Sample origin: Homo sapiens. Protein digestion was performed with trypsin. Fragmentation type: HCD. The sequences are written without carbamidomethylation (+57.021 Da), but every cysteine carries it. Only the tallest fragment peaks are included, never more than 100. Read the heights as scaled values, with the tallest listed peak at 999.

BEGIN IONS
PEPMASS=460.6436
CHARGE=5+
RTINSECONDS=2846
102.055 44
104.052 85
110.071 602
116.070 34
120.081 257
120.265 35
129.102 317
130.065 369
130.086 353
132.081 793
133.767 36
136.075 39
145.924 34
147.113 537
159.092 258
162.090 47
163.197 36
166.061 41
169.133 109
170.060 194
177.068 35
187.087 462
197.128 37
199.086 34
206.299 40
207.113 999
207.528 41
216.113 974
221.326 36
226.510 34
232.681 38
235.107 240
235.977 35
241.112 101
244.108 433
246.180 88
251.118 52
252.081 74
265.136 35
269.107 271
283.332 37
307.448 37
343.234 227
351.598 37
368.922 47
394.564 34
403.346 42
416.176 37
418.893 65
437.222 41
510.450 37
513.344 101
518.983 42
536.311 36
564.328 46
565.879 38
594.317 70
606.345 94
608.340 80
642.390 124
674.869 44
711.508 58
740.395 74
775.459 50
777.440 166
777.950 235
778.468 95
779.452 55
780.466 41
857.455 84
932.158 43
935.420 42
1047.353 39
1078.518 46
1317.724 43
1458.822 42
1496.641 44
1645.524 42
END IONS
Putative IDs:
1. GWSFMHPGRLTHLHEGLPVK	fairly confident, 90%
Modified residues: none
Precursor mass error: -1.2 ppm
Explained intensity: 44%
Protein: Procollagen-lysine,2-oxoglutarate 5-dioxygenase 2 (PLOD2, O00469)
Species: Homo sapiens
Measured neutral mass: 2298.182 Da
Order taken from the database: G1-W2, S3-M5, P7-L13, G16-L17
Explained peaks:
- 102.055: imm(E)
- 104.052: imm(M)
- 110.071: imm(H)
- 120.081: imm(F)
- 129.102: y1-H2O
- 130.086: y1-NH3
- 147.113: y1
- 159.092: imm(W)
- 216.113: a2
- 244.108: b2
- 246.180: y2
- 343.234: y3
- 416.176: internal FMH
- 513.344: y5
- 564.328: y15(3+)
- 642.390: y6
- 777.440: y14(2+)
- 779.452: y7